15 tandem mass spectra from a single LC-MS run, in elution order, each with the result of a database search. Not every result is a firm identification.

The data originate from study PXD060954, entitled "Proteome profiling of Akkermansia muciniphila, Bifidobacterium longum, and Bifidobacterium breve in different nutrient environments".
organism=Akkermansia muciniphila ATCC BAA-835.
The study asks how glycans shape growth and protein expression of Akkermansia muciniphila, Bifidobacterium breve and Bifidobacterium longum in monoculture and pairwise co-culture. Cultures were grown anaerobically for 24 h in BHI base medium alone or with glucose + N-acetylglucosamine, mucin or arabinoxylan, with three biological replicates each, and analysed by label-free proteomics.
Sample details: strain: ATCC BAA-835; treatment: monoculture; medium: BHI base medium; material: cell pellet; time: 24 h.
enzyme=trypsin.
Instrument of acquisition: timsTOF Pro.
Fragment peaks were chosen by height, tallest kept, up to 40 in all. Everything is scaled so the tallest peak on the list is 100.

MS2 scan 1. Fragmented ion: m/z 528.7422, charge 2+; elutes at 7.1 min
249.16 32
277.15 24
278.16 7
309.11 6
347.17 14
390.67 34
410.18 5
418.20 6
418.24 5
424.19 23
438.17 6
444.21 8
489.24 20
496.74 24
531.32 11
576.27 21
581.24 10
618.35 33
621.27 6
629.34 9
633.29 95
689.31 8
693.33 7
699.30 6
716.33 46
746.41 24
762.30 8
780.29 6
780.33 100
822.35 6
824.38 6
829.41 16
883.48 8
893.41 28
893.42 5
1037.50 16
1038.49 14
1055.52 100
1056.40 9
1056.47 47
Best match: [Acetyl]-M[Oxidation]KYSAENR (55%); M[Oxidation]K[Acetyl]YSAENR (10%)
Peaks accounted for, assuming the first:
m/z 418.20: y3
m/z 489.24: y4
m/z 496.74: p-CH4SO^2
m/z 576.27: y5
m/z 621.27: b5-H2O
m/z 1056.47: p
Further peaks fit a co-eluting peptide: DGHQSLAATR, charge 2, m/z 528.26; its peaks: y4 418.24, y5 531.32, y6 618.35, y7 746.41, y8 883.48

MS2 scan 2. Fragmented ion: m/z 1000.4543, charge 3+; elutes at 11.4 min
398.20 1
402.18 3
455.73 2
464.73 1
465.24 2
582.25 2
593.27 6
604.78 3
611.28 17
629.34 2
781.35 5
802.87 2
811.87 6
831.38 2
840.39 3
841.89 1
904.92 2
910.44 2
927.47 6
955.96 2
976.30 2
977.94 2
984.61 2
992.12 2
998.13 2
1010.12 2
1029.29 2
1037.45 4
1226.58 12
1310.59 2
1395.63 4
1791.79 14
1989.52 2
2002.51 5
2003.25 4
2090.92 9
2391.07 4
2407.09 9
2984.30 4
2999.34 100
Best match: unidentified

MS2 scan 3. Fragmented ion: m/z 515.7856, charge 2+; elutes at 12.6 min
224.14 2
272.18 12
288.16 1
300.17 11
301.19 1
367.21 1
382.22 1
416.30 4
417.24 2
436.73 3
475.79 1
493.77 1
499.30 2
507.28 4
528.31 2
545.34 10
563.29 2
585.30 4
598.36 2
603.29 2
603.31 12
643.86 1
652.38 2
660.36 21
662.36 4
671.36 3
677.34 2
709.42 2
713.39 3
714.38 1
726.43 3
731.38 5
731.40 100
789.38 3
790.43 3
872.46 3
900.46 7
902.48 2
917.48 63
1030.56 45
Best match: IWADELRK (95%)
Theoretical neutral mass: 1029.5607 Da | Matched intensity: 81% | Bond coverage: 5 of 7 | Source protein: Peptidase M42 family protein (Amuc_0537, B2UP05) | Protein positions: 30-37 | Protein's organism: Akkermansia muciniphila | Order taken from the database: L6-K8
Peaks accounted for:
m/z 272.18: a2
m/z 300.17: b2
m/z 416.30: y3
m/z 507.28: p-NH3^2
m/z 528.31: y4-NH3
m/z 545.34: y4
m/z 660.36: y5
m/z 713.39: y6-H2O
m/z 714.38: y6-NH3
m/z 731.40: y6
m/z 900.46: y7-NH3
m/z 917.48: y7
m/z 1030.56: p

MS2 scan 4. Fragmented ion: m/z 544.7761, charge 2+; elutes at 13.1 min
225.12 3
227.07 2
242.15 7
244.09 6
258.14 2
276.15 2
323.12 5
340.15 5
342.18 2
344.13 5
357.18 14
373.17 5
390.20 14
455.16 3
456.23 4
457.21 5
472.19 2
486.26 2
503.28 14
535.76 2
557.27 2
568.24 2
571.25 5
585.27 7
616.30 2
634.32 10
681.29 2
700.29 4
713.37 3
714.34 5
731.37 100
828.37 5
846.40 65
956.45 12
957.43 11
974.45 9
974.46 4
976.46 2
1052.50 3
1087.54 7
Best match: no reliable match
Some peaks fit a peptide that may have been co-isolated: LQDPMLNEK, charge 2, m/z 544.27; its peaks: b2 242.15, y2 276.15, b3 357.18, y3 390.20, y4 503.28, b5 585.27, y5 634.32, y6 731.37, y7 846.40, y8 974.46

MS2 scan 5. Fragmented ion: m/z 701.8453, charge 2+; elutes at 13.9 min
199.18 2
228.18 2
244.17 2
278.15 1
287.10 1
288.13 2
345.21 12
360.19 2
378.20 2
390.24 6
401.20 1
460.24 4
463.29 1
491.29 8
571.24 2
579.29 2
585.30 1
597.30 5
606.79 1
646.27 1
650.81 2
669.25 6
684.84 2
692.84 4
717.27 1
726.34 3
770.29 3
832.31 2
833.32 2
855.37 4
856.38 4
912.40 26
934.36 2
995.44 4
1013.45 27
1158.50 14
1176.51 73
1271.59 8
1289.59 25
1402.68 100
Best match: unidentified

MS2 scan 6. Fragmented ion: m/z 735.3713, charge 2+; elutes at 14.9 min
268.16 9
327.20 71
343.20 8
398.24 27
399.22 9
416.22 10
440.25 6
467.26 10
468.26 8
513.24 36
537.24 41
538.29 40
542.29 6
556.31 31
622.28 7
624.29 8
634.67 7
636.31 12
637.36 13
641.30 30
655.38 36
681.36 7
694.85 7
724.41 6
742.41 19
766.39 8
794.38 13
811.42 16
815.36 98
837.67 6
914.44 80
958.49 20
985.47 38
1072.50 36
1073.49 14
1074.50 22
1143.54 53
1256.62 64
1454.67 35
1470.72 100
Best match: not identified

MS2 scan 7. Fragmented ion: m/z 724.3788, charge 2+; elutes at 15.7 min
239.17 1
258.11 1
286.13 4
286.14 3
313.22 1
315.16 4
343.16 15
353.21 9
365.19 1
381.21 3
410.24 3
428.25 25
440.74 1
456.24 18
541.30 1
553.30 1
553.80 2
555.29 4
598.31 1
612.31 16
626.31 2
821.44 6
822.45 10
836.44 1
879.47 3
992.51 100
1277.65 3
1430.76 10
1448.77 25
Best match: no peptide assigned

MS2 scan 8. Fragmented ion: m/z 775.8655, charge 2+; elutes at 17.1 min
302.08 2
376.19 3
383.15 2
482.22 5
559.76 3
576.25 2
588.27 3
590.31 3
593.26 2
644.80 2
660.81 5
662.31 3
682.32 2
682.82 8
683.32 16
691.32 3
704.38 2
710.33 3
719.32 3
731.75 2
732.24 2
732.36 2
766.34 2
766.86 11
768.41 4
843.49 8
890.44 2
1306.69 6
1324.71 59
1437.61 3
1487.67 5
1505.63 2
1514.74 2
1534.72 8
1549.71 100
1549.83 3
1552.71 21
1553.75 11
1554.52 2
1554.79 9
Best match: unidentified

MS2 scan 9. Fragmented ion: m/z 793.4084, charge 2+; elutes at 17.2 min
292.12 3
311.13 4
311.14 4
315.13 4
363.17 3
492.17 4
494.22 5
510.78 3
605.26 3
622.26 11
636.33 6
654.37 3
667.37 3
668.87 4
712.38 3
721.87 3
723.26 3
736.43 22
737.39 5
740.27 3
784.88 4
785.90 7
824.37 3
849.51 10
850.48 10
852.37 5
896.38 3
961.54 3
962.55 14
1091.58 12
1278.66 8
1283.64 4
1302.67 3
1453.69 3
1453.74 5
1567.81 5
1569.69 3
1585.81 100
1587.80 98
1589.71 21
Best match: YSKDEILTAYLNR (75%)
Peaks accounted for:
m/z 494.22: b4
m/z 605.26: b5-H2O
m/z 636.33: y5
m/z 737.39: y6
m/z 850.48: y7
m/z 1585.81: p

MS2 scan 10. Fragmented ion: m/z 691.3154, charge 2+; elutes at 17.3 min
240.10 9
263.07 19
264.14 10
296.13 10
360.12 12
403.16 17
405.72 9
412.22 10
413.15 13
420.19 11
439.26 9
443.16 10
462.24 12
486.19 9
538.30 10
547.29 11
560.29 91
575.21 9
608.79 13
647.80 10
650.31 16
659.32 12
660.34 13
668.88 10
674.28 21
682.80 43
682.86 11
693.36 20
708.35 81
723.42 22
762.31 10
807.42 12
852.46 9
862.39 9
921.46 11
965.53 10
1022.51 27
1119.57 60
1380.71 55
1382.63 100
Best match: none found

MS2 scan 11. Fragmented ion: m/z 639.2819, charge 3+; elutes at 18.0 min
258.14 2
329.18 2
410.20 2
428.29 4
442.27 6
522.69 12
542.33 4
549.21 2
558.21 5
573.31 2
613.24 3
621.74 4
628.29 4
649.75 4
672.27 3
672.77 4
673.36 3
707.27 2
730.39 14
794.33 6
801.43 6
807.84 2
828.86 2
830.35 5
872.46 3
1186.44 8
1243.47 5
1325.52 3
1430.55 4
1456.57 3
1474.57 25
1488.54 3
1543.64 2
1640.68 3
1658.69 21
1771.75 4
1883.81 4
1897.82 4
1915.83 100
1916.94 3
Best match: none found

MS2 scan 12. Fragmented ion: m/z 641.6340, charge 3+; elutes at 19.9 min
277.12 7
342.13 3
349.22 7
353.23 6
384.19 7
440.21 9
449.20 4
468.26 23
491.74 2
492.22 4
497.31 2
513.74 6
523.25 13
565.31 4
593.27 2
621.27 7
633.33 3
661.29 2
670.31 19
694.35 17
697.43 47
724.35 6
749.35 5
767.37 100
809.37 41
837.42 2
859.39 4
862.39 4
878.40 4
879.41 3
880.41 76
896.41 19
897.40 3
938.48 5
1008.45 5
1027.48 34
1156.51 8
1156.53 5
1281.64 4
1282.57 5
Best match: not identified
Some peaks fit a peptide that may have been co-isolated: RPVDPEDAFEPFGWEK, charge 3, m/z 640.30; its peaks: b3 353.23, b4 468.26, b5 565.31, b7 809.37, b8 880.41, b9 1027.48, b10 1156.53

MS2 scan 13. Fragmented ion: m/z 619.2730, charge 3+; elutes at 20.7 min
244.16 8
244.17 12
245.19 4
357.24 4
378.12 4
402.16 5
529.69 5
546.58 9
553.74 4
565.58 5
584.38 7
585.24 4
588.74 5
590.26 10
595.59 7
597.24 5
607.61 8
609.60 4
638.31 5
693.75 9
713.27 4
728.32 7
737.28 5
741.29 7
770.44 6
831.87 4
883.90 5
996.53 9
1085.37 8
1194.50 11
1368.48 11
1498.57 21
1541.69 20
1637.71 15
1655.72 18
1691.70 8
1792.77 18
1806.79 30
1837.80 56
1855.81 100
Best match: not identified

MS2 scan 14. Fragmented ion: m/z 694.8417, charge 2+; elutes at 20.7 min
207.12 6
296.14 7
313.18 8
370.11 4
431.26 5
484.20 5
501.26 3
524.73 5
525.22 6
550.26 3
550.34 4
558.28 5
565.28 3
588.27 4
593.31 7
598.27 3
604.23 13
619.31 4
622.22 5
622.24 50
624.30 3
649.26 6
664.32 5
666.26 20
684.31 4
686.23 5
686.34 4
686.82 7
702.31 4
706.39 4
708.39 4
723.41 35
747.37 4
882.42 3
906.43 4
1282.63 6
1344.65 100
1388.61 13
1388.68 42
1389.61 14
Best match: no reliable match

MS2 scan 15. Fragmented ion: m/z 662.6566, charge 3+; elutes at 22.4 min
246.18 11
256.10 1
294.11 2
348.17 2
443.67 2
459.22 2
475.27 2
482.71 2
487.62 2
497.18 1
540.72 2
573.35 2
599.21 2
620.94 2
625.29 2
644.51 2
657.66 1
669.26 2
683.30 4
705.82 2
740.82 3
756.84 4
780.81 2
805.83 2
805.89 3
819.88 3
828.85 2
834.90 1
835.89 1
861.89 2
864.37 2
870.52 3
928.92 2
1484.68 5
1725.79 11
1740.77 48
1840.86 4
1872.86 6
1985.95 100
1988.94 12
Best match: no confident match